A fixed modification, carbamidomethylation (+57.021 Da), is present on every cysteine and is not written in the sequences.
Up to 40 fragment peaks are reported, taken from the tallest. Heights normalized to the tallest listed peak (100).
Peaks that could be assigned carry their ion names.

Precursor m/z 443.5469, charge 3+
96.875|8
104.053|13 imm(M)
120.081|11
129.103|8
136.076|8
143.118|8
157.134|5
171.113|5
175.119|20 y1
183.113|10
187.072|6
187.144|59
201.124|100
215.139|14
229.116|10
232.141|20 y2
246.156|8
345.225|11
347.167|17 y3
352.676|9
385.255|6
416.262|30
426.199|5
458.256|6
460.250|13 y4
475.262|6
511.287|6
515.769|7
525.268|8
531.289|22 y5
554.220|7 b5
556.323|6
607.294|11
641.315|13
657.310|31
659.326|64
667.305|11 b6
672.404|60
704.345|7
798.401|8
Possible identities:
1. GTHEELMALDGR (confidence 99%)
Modifications: none; Molecular formula: C54H89N17O20S; Error: -0.1 ppm; Bonds covered: 7 of 11; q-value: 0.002

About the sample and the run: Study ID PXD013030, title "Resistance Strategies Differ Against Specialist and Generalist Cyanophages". Experimental condition: organism: Synechococcus; treatment: cyanophage infection. Proteolysis: trypsin. Peptides were fragmented with HCD and the spectra were recorded on Q Exactive.